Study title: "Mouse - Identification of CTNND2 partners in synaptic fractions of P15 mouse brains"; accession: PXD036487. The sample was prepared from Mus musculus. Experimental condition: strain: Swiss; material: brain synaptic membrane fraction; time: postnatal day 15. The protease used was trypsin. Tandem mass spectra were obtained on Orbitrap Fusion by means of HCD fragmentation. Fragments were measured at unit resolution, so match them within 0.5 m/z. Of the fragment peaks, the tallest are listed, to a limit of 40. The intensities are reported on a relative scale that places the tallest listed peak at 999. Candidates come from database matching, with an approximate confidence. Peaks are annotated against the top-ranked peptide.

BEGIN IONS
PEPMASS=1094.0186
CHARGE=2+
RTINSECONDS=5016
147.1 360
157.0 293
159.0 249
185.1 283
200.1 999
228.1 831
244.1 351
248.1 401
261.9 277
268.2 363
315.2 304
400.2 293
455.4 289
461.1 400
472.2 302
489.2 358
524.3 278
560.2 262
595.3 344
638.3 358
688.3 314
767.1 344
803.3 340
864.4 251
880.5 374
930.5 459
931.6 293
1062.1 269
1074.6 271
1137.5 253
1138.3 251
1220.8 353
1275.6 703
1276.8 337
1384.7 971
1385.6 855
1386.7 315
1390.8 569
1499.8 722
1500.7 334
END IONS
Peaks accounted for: 147.1: y1 | 200.1: a2 | 228.1: b2 | 248.1: y2 | 315.2: b3 | 400.2: b4-H2O | 472.2: b5-NH3 | 489.2: b5 | 524.3: y4 | 560.2: b6 | 595.3: y5 | 688.3: b7 | 803.3: b8 | 930.5: y8 | 931.6: y8 13C | 1384.7: y12 | 1385.6: y12 13C | 1499.8: y13 | 1500.7: y13 13C
Hits:
#1 NISCAAQDPEDLSTFAYITK	99%
Elemental formula: C95H147N23O34S | Monoisotopic mass: 2186.0201 Da | Intensity explained: 56% | Bonds covered: 11 of 19 | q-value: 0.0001 | From protein: Ankyrin repeat and sterile alpha motif domain-containing protein 1B (Anks1b, Q8BIZ1) | Protein positions: 1131-1150 | Species: Mus musculus | Stretches of unproven order: N1-I2, C4-A5, P9-L12, S13-F15, Y17-I18